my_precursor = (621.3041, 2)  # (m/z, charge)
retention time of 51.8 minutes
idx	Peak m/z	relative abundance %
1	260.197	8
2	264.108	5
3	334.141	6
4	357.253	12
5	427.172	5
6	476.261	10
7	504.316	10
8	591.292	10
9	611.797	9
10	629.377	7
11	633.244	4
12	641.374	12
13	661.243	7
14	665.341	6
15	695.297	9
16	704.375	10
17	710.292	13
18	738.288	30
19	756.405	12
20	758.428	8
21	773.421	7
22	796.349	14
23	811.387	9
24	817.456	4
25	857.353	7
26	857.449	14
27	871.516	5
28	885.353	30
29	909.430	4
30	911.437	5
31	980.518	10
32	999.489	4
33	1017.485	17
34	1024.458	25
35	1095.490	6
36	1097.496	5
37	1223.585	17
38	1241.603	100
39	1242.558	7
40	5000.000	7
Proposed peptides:
  [Gln->pyro-Glu]-QIC[Carbamidomethyl]TDHFPLK (prob. 0.50)
  [Gln->pyro-Glu]-QIC[Carbamidomethyl]TDHFPIK (prob. 0.50)
Measured neutral mass: 1240.594 Da
Peak identities under the best match:
mz,ion
260.197,y2
357.253,y3
504.316,y4
641.374,y5
710.292,a6
738.288,b6
756.405,y6
857.449,y7
885.353,b7
1017.485,y8
1095.490,b9
1241.603,p

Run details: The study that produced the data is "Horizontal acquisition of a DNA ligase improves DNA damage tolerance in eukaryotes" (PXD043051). Material from Adineta vaga was analysed. Protease: trypsin. Instrument: timsTOF Pro.